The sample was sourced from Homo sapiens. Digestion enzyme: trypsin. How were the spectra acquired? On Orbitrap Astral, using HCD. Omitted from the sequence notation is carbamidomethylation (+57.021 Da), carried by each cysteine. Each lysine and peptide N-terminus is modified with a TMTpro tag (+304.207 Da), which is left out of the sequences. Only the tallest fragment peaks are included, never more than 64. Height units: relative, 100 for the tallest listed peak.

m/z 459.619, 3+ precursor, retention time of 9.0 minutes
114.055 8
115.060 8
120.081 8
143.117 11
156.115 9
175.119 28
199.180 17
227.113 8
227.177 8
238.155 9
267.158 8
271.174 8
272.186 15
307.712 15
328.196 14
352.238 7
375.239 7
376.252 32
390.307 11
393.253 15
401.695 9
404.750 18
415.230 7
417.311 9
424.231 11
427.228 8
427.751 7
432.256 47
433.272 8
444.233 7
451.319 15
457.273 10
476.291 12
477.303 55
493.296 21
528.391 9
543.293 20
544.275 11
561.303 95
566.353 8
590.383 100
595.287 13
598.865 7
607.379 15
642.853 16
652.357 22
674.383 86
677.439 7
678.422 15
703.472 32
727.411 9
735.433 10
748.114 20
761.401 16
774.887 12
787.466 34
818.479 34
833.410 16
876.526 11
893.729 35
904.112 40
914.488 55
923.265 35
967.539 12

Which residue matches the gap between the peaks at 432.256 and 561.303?
The spacing comes out at 129.047. That corresponds to glutamate (E), residue mass 129.043.

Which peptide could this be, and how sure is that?
1. ATLLLESGIR, probability 99%

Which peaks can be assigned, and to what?
* 590.38 = b_3
* 561.30 = y_5
* 674.38 = y_6
* 477.30 = b_2
* 432.26 = y_4
* 787.47 = y_7
* 703.47 = b_4
* 376.25 = b_1
* 175.12 = y_1
* 543.29 = y_5-H2O
* 199.18 = int LL-CO
* 328.20 = y_3-NH3
* 544.28 = y_5-NH3
* 271.17 = y_2-NH3
* 227.18 = int LL
* 415.23 = y_4-NH3

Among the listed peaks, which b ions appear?
b1, b2, b3 and b4.

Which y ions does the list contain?
y1, y4, y5, y6 and y7.

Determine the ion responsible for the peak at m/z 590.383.
m/z 590.383 is b_3: the first 3 residues (ATL), charge 1+.

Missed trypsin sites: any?
Missed sites: 0.